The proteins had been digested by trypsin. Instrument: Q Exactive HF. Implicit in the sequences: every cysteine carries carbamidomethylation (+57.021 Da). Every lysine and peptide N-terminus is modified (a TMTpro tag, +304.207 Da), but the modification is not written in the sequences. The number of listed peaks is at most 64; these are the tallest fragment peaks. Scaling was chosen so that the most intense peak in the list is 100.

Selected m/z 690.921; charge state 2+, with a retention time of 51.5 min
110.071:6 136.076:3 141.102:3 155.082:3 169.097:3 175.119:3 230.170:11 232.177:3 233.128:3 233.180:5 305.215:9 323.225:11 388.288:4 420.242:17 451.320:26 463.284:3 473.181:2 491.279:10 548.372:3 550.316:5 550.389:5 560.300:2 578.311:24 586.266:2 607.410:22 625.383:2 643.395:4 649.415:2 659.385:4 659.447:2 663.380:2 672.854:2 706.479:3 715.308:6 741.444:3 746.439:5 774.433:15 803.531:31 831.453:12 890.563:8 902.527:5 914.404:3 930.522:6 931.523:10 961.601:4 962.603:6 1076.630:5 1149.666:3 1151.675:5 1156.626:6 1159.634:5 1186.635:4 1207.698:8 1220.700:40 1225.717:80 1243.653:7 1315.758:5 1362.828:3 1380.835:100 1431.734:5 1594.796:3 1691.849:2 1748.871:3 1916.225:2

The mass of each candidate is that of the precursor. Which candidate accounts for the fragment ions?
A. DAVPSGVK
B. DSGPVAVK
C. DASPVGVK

Result: C, DASPVGVK.

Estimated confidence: almost certain
Peak identities: 451.320 y1; 550.389 y2; 607.410 y3; 706.479 y4; 803.531 y5; 890.563 y6; 961.601 y7; 420.242 b1; 491.279 b2; 578.311 b3; 774.433 b5; 831.453 b6; 930.522 b7; 560.300 b3-H2O; 463.284 a2; 550.316 a3; 746.439 a5; 902.527 a7; 1380.835 parent; 305.215 whole tag